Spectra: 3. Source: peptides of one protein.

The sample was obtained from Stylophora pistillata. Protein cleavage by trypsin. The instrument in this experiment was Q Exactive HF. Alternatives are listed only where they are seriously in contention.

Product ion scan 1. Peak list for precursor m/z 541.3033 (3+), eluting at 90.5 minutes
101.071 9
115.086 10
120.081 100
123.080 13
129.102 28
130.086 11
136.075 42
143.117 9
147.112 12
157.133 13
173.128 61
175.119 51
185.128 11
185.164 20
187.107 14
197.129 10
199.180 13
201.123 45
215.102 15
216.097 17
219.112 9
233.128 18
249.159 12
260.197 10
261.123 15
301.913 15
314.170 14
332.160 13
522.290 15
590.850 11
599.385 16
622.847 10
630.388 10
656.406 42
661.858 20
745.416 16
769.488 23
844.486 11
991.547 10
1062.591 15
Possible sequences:
1) TVVPYAFVDVDRIK 99%
Ions assigned:
imm. F: 120.081
y(1)-18: 129.102
y(1)-17: 130.086
imm. Y: 136.075
y(1): 147.112
a(2): 173.128
int(VD-28): 187.107
int(VP): 197.129
b(2): 201.123
int(VD): 215.102
int(AF): 219.112
int(PY-28): 233.128
y(2): 260.197
int(PY): 261.123
int(VDV): 314.170
int(PYA): 332.160
y(5): 630.388
y(11)^2+: 661.858
y(6): 745.416
y(7): 844.486
y(8): 991.547
y(9): 1062.591

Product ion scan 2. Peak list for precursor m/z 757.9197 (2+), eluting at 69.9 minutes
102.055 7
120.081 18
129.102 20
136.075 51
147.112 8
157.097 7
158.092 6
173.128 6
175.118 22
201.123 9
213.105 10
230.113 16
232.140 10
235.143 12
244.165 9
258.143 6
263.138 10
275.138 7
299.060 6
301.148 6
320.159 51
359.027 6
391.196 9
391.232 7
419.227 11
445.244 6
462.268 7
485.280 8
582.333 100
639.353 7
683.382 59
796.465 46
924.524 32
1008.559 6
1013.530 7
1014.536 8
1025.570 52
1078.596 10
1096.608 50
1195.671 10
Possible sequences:
1) GVYVATQLTPGPVGR 99%
Ions assigned:
a(2): 129.102
imm. Y: 136.075
b(2): 157.097
y(1)-17: 158.092
y(1): 175.118
int(TQ): 230.113
y(2): 232.140
int(VY-28): 235.143
int(VY): 263.138
int(ATQ): 301.148
b(3): 320.159
a(4): 391.232
b(4): 419.227
y(5): 485.280
y(6): 582.333
y(7): 683.382
y(8): 796.465
y(9): 924.524
b(10)-17: 1013.530
b(10)-17 isotope: 1014.536
y(10): 1025.570
y(11)-18: 1078.596
y(11): 1096.608
y(12): 1195.671

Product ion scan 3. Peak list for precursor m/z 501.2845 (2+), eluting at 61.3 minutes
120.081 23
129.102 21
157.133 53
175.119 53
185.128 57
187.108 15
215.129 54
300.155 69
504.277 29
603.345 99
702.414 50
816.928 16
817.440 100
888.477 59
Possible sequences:
1) IADVVVTER 99%
Ions assigned:
a(2): 157.133
y(1): 175.119
b(2): 185.128
b(3): 300.155
y(4): 504.277
y(5): 603.345
y(6): 702.414
y(7): 817.440
y(8): 888.477

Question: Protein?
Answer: Sortilin-related receptor (SORL1, A0A2B4RNG0).